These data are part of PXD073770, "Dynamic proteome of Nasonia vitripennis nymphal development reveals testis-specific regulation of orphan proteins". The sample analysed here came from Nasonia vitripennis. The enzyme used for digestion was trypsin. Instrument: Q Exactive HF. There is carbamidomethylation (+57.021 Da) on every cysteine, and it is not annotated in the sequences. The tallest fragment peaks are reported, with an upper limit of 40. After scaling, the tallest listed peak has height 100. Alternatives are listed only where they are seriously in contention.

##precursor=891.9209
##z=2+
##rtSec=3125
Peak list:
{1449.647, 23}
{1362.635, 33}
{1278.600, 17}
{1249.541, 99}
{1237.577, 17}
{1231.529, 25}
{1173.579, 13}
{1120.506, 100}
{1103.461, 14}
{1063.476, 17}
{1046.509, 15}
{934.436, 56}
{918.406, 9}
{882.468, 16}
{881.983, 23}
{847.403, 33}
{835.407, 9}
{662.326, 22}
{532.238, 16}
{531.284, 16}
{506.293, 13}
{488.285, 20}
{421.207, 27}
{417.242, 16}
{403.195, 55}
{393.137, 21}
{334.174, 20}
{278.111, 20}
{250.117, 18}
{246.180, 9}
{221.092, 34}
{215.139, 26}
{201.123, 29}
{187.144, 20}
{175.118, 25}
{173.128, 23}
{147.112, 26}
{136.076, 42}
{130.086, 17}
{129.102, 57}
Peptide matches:
* YGLSIEGESGQMNGNVK | firm
Modified residues: none
Calculated mass: 1781.8254 Da
Precursor error: +1.0 ppm
Matched intensity: 75%
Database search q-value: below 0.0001
Neutral mass: 1781.827 Da
Order not shown by the fragments: Y1-G2, G10-Q11, G14-N15
Annotated peaks:
| m/z | ion |
|---|---|
| 129.10 | y_1-H2O |
| 130.09 | y_1-NH3 |
| 136.08 | imm Y |
| 147.11 | y_1 |
| 173.13 | internal LS-CO |
| 201.12 | internal LS |
| 221.09 | b_2 |
| 246.18 | y_2 |
| 334.17 | b_3 |
| 403.20 | b_4-H2O |
| 417.24 | y_4 |
| 421.21 | b_4 |
| 531.28 | y_5 |
| 532.24 | y_10^2 |
| 662.33 | y_6 |
| 847.40 | y_8 |
| 918.41 | b_9-H2O |
| 934.44 | y_9 |
| 1063.48 | y_10 |
| 1103.46 | y_11-NH3 |
| 1120.51 | y_11 |
| 1231.53 | y_12-H2O |
| 1249.54 | y_12 |
| 1362.64 | y_13 |
| 1449.65 | y_14 |